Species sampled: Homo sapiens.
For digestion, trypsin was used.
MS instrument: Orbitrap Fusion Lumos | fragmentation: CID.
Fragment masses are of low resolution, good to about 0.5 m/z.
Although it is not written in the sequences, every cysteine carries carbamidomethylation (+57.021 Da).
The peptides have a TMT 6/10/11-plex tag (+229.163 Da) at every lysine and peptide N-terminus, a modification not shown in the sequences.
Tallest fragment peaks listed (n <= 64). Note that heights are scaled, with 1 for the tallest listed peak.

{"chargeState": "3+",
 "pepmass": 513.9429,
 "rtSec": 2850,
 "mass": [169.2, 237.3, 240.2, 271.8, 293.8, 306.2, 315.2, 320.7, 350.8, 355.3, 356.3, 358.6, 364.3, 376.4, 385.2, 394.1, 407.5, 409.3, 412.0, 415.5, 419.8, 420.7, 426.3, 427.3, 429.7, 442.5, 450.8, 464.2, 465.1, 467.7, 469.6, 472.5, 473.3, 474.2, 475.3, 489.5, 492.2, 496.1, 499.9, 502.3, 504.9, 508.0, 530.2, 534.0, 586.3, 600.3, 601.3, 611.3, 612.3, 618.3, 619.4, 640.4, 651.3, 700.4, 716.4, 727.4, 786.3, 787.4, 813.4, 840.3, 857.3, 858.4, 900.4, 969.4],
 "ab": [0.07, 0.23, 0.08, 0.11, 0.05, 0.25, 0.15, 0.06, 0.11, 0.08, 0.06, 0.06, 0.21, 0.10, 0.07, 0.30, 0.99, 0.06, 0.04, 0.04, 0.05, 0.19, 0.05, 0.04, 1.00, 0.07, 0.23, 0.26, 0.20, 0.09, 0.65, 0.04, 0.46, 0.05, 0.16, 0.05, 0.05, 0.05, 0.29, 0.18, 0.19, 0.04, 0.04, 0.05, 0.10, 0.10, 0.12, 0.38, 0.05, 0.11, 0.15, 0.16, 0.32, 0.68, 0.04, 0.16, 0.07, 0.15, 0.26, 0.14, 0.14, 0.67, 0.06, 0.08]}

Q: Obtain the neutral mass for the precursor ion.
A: The neutral mass is 1538.807 Da, from (m/z − 1.00728) × 3.

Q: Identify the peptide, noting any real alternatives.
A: GDALNLSS(ph)PK
Confidence: confident, 99%

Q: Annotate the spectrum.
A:
b6^2	407.5
b5	700.4
y2 or b3	473.3
b6	813.4
y2^2 or b3^2	237.3
b7^2	450.8
y4^2	364.3
y5^2	420.7
y3	640.4
y4	727.4
y4-H3PO4^2	315.2
y5	840.3
b5^2	350.8
y3-H3PO4^2	271.8
y1	376.4
b4	586.3
y3^2	320.7
b7	900.4

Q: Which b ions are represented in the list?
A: b4, b5, b6 and b7.